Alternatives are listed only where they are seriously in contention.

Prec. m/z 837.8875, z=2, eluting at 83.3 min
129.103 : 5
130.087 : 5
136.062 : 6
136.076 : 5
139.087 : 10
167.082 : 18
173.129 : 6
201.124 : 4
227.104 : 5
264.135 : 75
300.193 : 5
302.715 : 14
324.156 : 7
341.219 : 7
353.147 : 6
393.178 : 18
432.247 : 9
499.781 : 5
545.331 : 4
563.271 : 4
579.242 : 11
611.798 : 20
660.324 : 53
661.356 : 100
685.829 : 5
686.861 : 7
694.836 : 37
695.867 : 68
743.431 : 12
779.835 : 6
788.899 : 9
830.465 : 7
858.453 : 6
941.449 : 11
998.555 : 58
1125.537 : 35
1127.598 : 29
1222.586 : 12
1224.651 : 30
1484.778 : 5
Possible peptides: {"DAS(ph)PPEPASPTIGLDK": "99%"}
Modifications: phosphorylation on S3 | Mass error: +3.3 ppm | Bond coverage: 8 of 15 | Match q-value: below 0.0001 | Species: Homo sapiens | Observed mass: 1673.760 Da | Order taken from the database: D1-S3, P7-A8, P10-T11, G13-K16
Identified fragments: y(13) 2+ at 661.356, y(14)-H3PO4 2+ at 695.867, y(10) at 998.555, y(12) at 1224.651, y(11) at 1127.598, y(7) at 743.431, b(6)-H3PO4 at 579.242, precursor-H3PO4 2+ at 788.899, y(4) at 432.247, internal PPE at 324.156, y(8) at 830.465, b(4)-H3PO4 at 353.147, y(1)-NH3 at 130.087, internal PE at 227.104, y(10) 2+ at 499.781, y(1)-H2O at 129.103, y(5) at 545.331

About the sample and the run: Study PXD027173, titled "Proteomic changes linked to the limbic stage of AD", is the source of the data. The sample was sourced from Homo sapiens. Sample conditions: material: brain tissue, perirhinal cortex; clinical group: Alzheimer's disease (Braak stage III-IV); extract: Fe(III)-IMAC phosphopeptide enrichment. The protease used was trypsin. Which instrument and fragmentation? Q Exactive HF and HCD.